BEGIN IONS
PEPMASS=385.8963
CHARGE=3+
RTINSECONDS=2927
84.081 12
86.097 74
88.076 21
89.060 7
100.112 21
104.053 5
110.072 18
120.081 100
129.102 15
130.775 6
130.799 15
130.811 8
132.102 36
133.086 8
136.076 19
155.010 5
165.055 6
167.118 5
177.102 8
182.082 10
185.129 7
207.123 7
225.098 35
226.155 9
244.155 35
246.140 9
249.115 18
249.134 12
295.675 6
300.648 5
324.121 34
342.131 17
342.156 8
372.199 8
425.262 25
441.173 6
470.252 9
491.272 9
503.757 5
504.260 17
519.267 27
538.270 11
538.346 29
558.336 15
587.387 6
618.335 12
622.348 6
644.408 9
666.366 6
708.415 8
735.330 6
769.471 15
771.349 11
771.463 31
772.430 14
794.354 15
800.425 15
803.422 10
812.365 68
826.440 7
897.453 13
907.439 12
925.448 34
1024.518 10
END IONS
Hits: {"TRNFVIHRL": 0.99}
Modified residues: none
Chemical formula: C52H86N18O12
Calculated monoisotopic mass: 1154.6673 Da
Intensity explained: 32%
Bond coverage: 5 of 8
Measured neutral mass: 1154.667 Da
Order not shown by the fragments: T1-N3, H7-R8
Peak labels: {"immonium L/I": 86.097, "immonium H": 110.072, "immonium F": 120.081, "y1": 132.102, "b3": 372.199, "y3": 425.262, "a4": 491.272, "b4": 519.267, "y4": 538.346, "b5": 618.335}

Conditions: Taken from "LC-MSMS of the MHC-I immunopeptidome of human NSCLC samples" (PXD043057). Sample origin: Homo sapiens. Recorded for this sample: material: lung tumor tissue; clinical group: non-small cell lung carcinoma; extract: MHC class I immunoprecipitation (W6/32), eluted peptides. The peptides under study were measured in the absence of a protease digestion step. Data acquired on orbitrap.